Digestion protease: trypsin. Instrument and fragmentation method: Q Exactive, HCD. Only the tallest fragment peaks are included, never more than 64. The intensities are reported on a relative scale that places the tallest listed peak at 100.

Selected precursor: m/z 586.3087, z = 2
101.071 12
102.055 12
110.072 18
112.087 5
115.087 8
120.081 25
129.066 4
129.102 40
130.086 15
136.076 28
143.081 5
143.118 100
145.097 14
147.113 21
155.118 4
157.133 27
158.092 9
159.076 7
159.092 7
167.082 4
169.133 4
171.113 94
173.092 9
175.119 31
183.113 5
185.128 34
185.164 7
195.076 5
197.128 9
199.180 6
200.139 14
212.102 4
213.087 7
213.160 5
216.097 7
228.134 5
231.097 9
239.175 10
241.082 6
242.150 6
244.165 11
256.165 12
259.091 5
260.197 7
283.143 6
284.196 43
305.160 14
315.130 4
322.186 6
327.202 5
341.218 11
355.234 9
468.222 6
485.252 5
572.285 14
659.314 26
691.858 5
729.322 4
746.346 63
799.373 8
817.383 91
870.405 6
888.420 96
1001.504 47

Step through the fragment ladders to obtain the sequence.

With m/z 586.3087 and charge 2+, the precursor has a neutral mass of 1170.603 Da.

Beginning at water plus a proton (19.018), read the y ions from the C-terminus:
y1 175.119: +156.101 = R
y2 322.186: +147.067 = F
y3 485.252: +163.066 = Y
y4 572.285: +87.033 = S
y5 659.314: +87.029 = S
y6 746.346: +87.032 = S
y7 817.383: +71.037 = A
y8 888.420: +71.037 = A
y9 1001.504: +113.084 = L/I
Delta (MH+ - last y): 170.11 = possibly A + V, or G + L/I (order not shown)

b ladder, starting at 1.007 for a proton, read from the N-terminus:
b2 171.113: +170.106 = possibly A + V, or G + L/I (order not shown)
b3 284.196: +113.083 = L/I
b4 355.234: +71.038 = A

That gives [170.106]LAASSSYFR; these steps do not settle the rest. Read L as L or I.

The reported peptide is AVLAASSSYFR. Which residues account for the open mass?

Gap 170.106 -> AV (170.106)
Calculated mass 1170.603 Da; observed 1170.603 Da.

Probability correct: 99%
Labelled peaks: 112.087 = Imm-R-NH3, 115.087 = internal AA-CO, 120.081 = Imm-F, 136.076 = Imm-Y, 143.081 = internal AA, 143.118 = a2, 157.133 = internal LA-CO, 158.092 = y1-NH3, 159.076 = internal AS, 171.113 = b2, 175.119 = y1, 185.128 = internal LA, 185.164 = internal VL-CO, 213.160 = internal VL, 256.165 = internal LAA, 284.196 = b3, 305.160 = y2-NH3, 322.186 = y2, 355.234 = b4, 468.222 = y3-NH3, 485.252 = y3, 572.285 = y4, 659.314 = y5, 729.322 = y6-NH3, 746.346 = y6, 799.373 = y7-H2O, 817.383 = y7, 870.405 = y8-H2O, 888.420 = y8, 1001.504 = y9